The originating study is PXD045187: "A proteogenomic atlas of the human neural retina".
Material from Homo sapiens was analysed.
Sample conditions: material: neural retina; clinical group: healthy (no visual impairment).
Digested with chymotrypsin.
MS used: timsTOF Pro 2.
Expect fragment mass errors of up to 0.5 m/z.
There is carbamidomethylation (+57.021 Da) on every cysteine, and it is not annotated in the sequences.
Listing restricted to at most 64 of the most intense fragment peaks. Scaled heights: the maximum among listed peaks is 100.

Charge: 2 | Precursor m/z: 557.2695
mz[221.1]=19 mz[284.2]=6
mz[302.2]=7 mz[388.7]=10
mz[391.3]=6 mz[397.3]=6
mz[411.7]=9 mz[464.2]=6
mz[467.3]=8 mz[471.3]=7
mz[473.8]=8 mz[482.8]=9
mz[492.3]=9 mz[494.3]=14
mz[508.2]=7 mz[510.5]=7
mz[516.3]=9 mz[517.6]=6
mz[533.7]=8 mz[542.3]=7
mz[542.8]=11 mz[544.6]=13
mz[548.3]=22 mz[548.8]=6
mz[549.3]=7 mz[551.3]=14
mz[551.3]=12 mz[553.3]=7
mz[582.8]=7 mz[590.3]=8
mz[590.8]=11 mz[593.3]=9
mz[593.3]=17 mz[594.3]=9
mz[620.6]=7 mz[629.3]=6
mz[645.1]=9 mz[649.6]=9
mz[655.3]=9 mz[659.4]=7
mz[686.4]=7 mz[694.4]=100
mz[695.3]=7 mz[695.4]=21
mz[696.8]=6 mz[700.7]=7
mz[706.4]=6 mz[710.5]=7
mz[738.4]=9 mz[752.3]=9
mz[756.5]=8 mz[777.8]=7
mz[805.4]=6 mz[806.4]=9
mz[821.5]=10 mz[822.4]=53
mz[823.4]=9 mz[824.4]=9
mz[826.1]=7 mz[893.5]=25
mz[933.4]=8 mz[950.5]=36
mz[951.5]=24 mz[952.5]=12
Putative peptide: YGAQTVRSTM
Posterior probability: 99%
Modifications: none; Formula: C46H76N14O16S; Share of listed intensity explained: 48%; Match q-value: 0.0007; Protein match: Fumarate hydratase, mitochondrial (FH, P07954); Organism: Homo sapiens; Termini: one end was not made by the enzyme; Residues the ladder does not order: S8-T9
Annotation:
  694.4 y6
  822.4 y7
  950.5 y9
  893.5 y8
  951.5 y9 M+1
  548.3 parent-H2O++
  221.1 b2
  593.3 y5
  494.3 y4
  388.7 b7++
  482.8 b9++
  823.4 y7 M+1
  411.7 y7++
  933.4 y9-NH3
  695.3 y6 M+1
  805.4 y7-NH3